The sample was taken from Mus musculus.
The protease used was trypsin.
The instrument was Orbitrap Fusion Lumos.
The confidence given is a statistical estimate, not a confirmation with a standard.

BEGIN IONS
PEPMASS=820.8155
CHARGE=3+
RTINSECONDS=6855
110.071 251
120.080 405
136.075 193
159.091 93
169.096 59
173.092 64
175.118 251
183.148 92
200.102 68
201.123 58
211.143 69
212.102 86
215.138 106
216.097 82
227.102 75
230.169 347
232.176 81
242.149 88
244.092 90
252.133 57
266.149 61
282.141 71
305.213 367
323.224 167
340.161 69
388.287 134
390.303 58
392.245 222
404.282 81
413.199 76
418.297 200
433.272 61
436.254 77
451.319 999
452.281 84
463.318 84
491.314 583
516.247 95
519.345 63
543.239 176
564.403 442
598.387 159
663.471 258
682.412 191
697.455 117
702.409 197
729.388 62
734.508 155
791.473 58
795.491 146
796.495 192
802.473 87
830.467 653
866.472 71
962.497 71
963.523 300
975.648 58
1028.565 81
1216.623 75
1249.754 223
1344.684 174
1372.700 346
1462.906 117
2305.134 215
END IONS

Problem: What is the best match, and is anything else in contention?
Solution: [+304.2071]-SVPNQPTTNEILQAVLK[+304.2071] 99%

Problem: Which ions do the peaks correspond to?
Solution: 305.213 whole tag, 340.161 int PNQ, 392.245 b1, 451.319 y1, 463.318 a2, 491.314 b2, 543.239 int PTTNE, 564.403 y2, 663.471 y3, 702.409 b4, 734.508 y4, 802.473 a5, 830.467 b5, 975.648 y6, 1028.565 b7, 1372.700 b10

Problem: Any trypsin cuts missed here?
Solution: No.